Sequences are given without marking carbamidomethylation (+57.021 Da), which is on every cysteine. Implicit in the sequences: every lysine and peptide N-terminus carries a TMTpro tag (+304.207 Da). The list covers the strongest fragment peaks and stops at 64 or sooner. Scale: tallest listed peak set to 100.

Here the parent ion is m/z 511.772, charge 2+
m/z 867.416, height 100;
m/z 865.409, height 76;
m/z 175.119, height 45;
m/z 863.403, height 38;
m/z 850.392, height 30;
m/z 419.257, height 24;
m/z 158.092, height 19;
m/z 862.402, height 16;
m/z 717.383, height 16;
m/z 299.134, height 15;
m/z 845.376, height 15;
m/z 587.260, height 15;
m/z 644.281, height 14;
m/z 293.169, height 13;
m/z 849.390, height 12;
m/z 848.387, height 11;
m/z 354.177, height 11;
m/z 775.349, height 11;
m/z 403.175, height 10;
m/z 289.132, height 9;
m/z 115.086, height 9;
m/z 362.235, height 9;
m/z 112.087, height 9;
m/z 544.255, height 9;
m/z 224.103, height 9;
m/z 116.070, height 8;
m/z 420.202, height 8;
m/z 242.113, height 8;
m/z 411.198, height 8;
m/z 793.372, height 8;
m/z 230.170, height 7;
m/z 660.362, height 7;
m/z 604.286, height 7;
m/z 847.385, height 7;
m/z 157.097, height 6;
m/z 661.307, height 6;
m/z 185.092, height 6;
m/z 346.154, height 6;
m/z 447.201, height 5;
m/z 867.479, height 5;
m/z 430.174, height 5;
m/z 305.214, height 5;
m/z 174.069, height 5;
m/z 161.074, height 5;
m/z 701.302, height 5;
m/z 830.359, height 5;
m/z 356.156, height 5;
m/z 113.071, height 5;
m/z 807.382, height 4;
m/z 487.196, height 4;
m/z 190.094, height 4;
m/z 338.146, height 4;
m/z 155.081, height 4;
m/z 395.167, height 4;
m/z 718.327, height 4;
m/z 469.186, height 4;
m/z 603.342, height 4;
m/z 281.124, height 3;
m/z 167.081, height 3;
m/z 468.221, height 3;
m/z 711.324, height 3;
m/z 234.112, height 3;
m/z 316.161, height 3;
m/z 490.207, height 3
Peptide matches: {"GGPSGGMR": "firm, 99%"}
Modified residues: only the fixed ones; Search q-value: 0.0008; Protein match: Ras GTPase-activating protein-binding protein 1 (G3bp1, P97855); Organism: Mus musculus; Observed mass: 1021.529 Da; Order taken from the database: P3-S4
Fragment ions: 175.119 = y1, 420.202 = y4, 604.286 = y6, 661.307 = y7, 362.235 = b1, 419.257 = b2, 603.342 = b4, 660.362 = b5, 717.383 = b6, 158.092 = y1-NH3, 289.132 = y2-NH3, 346.154 = y3-NH3, 403.175 = y4-NH3, 490.207 = y5-NH3, 587.260 = y6-NH3, 644.281 = y7-NH3, 224.103 = int(GPS-H2O), 242.113 = int(GPS), 299.134 = int(GPSG), 430.174 = int(PSGGM), 112.087 = imm. R-NH3, 305.214 = whole tag

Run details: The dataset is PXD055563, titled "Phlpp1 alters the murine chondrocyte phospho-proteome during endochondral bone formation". Organism: Mus musculus. Sample details: material: chondrocytes; extract: total protein (unenriched); fraction: 09. The protease used was trypsin. Mass spectrometer: Orbitrap Fusion Lumos.